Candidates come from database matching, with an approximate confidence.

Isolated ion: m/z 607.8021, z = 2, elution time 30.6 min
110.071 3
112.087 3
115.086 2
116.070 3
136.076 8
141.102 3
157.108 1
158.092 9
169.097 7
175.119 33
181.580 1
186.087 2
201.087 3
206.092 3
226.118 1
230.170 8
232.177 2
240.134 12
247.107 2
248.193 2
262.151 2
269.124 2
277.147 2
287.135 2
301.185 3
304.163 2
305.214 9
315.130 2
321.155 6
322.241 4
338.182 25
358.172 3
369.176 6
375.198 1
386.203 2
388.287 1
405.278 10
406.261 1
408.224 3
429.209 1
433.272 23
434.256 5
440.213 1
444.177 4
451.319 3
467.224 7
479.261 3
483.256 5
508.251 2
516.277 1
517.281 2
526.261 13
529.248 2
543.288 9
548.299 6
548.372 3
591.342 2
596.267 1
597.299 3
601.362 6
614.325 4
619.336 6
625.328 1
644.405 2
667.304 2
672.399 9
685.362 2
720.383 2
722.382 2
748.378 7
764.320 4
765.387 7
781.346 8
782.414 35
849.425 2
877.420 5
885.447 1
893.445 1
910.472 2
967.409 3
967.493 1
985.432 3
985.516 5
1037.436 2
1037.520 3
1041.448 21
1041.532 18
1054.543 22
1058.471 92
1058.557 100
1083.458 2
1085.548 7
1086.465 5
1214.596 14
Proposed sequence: (tmtpro)-ENAEEYR
Assignment confidence: confident, 99%
Modifications: a TMTpro tag on the N-terminus
Theoretical neutral mass: 1213.5900 Da
Error: -0.3 ppm
Share of listed intensity explained: 24%
Bonds covered: 6 of 6
Species: Mus musculus
Order not fixed by the main ion series: none
Peak assignments: 175.119 is y1, 338.182 is y2, 467.224 is y3, 596.267 is y4, 667.304 is y5, 781.346 is y6, 434.256 is b1, 548.299 is b2, 619.336 is b3, 748.378 is b4, 877.420 is b5, 157.108 is y1-18, 158.092 is y1-17, 321.155 is y2-17, 764.320 is y6-17, 406.261 is a1, 591.342 is a3, 720.383 is a4, 849.425 is a5, 1214.596 is p, 112.087 is Imm-R-17, 136.076 is Imm-Y, 305.214 is tag ion
Probable co-eluting peptide: (tmtpro)-QPAAPAAER [z=2] - 304.163 is y2, 375.198 is y3, 543.288 is y5, 601.362 is b3, 614.325 is y6, 672.399 is b4, 685.362 is y7, 782.414 is y8

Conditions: The sample originates from Mus musculus. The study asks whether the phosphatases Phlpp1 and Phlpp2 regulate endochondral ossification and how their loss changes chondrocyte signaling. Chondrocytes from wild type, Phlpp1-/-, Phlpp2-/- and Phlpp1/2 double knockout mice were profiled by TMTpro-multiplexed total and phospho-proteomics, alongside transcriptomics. The sample: material: chondrocytes; extract: total protein (unenriched); fraction: 04. Proteins were proteolysed with trypsin. For these measurements the instrument was Orbitrap Fusion Lumos.